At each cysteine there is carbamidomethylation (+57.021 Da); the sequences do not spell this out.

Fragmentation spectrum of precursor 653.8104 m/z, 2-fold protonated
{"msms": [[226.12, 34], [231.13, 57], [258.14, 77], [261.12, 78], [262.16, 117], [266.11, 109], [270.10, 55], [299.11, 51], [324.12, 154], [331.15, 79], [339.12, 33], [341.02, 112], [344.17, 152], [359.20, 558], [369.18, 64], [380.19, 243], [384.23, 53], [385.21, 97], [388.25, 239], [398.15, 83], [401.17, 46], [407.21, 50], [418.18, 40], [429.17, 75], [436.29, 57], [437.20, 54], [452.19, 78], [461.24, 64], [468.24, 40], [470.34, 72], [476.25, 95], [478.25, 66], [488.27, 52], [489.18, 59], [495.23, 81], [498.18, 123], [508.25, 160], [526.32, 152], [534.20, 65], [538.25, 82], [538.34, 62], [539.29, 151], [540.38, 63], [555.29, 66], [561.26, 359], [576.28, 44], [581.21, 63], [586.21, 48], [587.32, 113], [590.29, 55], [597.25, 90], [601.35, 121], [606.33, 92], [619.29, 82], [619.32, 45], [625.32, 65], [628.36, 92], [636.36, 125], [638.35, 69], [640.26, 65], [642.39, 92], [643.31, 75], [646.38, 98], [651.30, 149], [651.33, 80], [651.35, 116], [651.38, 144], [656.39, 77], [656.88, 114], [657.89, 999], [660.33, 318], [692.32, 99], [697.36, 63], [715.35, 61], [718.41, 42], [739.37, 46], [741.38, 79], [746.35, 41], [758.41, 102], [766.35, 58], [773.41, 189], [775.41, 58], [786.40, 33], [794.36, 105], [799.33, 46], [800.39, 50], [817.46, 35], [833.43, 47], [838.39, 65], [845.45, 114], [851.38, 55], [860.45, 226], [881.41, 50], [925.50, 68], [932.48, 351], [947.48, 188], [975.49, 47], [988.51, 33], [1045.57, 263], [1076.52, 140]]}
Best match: ETESSIVSDPSR
Confidence: firm
Other candidates: none close
Chemical formula: C52H87N15O24 | Theoretical neutral mass: 1305.6048 Da | Precursor error: +1.1 ppm | Share of listed intensity explained: 20% | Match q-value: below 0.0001 | Precursor neutral mass: 1305.606 Da | Order not shown by the fragments: E1-T2, S8-D9, P10-R12
Ion assignments:
- 359.20: y3
- 561.26: y5
- 660.33: y6
- 773.41: y7
- 860.45: y8
- 947.48: y9
- 1076.52: y10
- 534.20: b5
- 746.35: b7
- 643.31: y6-NH3

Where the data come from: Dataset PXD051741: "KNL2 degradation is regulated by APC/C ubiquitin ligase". Species: Arabidopsis thaliana. Experimental condition: extract: IgG bead affinity purification, in-gel tryptic digest. Peptides were generated by digestion with trypsin. What were the spectra measured on? maXis.